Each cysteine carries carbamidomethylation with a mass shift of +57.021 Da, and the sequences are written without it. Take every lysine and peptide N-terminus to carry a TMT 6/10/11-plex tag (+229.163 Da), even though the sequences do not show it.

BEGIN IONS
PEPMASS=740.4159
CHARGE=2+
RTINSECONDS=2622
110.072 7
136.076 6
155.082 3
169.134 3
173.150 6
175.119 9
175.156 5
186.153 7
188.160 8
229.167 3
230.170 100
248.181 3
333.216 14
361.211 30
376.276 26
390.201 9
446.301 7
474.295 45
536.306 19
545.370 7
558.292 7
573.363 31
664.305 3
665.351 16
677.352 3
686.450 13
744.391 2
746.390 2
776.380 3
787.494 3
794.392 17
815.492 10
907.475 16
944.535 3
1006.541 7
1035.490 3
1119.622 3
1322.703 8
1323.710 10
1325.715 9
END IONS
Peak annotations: 230.170 is whole tag, 333.216 is a1, 361.211 is b1, 376.276 is y1, 446.301 is a2, 474.295 is b2, 536.306 is y2, 545.370 is a3, 573.363 is b3, 665.351 is y3, 686.450 is b4, 776.380 is y4-H2O, 787.494 is a5, 794.392 is y4, 815.492 is b5, 907.475 is y5, 944.535 is b6, 1006.541 is y6, 1119.622 is y7
Putative peptide: MLVIEECK (very high, 99%)
Modified residues: only the fixed ones
Chemical formula: C59[13C]8H116N12[15N]2O18S2
Calculated mass: 1478.8243 Da
Precursor error: -4.7 ppm
Intensity explained: 76%
Source protein: T-complex protein 1 subunit epsilon (cct5, Q6NVI6)
Organism: Danio rerio

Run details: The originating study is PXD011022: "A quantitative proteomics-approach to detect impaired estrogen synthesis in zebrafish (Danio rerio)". Sample origin: Danio rerio. Experimental condition: material: testis; time: 21 days exposure. The digesting enzyme was trypsin. Note that the instrument was Q Exactive.